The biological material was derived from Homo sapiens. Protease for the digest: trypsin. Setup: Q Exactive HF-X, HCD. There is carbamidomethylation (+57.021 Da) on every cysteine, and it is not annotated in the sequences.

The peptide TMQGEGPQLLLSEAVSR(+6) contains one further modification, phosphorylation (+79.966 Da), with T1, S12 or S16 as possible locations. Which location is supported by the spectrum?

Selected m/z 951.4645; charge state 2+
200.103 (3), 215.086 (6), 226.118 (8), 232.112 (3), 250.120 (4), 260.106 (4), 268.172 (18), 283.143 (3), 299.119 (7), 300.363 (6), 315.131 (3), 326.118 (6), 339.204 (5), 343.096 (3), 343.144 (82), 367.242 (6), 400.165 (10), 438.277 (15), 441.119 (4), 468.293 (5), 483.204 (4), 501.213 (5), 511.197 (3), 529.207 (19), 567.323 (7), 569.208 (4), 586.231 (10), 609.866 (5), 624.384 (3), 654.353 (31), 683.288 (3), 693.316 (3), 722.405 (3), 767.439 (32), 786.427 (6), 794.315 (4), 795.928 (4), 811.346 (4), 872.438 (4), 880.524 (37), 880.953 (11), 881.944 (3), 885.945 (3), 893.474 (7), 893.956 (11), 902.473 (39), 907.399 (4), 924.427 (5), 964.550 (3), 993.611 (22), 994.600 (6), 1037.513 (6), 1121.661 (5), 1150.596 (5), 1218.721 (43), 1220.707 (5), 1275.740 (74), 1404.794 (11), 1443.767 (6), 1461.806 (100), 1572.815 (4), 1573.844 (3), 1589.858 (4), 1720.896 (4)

The residue carrying it is T1: T(ph)MQGEGPQLLLSEAVSR(+6). Evidence: y11 at 1218.721, y12 at 1275.740 and y14 at 1461.806. Fits T1. Does not fit S12. The assignment to T1 agrees with y11 at 1218.721, y12 at 1275.740 and y14 at 1461.806, while the assignment to S16 does not.

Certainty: 99%
Identified fragments: {"268.172": "y2", "367.242": "y3", "438.277": "y4", "567.323": "y5", "654.353": "y6", "767.439": "y7", "880.524": "y8", "993.611": "y9", "1121.661": "y10", "1218.721": "y11", "609.866": "y11++", "1275.740": "y12", "1404.794": "y13", "1461.806": "y14", "1589.858": "y15", "1720.896": "y16", "441.119": "b3", "1443.767": "y14-H2O", "722.405": "y14-H2O++", "1572.815": "y15-NH3", "786.427": "y15-H2O++", "215.086": "b2-H3PO4", "343.144": "b3-H3PO4", "400.165": "b4-H3PO4", "529.207": "b5-H3PO4", "586.231": "b6-H3PO4", "683.288": "b7-H3PO4", "811.346": "b8-H3PO4", "924.427": "b9-H3PO4", "1037.513": "b10-H3PO4", "1150.596": "b11-H3PO4", "902.473": "precursor-H3PO4++", "226.118": "internal-PQ", "232.112": "internal-MQ-CO", "260.106": "internal-MQ", "283.143": "internal-GPQ", "315.131": "internal-QGE", "339.204": "internal-PQL"}